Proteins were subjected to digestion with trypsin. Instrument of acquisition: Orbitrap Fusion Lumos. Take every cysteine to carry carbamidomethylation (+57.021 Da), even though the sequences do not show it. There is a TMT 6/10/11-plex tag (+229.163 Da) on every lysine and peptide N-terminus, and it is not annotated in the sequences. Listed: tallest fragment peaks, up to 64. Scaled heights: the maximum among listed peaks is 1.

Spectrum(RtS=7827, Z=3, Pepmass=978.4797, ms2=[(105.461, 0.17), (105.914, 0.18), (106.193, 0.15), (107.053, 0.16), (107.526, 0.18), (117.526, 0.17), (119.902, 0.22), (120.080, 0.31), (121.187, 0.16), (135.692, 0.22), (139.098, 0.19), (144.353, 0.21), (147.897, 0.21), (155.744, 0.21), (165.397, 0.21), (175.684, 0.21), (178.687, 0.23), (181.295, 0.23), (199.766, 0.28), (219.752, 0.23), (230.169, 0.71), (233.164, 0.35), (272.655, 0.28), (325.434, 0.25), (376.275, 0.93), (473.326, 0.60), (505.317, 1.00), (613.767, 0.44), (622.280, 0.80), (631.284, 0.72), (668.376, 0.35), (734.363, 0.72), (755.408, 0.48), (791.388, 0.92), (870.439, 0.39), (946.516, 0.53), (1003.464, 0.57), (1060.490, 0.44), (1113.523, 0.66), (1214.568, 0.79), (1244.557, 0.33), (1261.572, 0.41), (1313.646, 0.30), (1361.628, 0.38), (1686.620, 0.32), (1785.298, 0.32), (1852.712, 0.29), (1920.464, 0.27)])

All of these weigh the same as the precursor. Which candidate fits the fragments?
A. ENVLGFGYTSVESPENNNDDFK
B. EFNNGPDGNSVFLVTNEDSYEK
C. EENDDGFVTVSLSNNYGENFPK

Option B.

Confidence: 99%
Annotation:
y1: 376.275
y2: 505.317
y3: 668.376
y4: 755.408
y5: 870.439
y7: 1113.523
y8: 1214.568
y9: 1313.646
b4: 734.363
b5: 791.388
b7: 1003.464
b8: 1060.490
b10: 1261.572
Imm-F: 120.080
whole tag: 230.169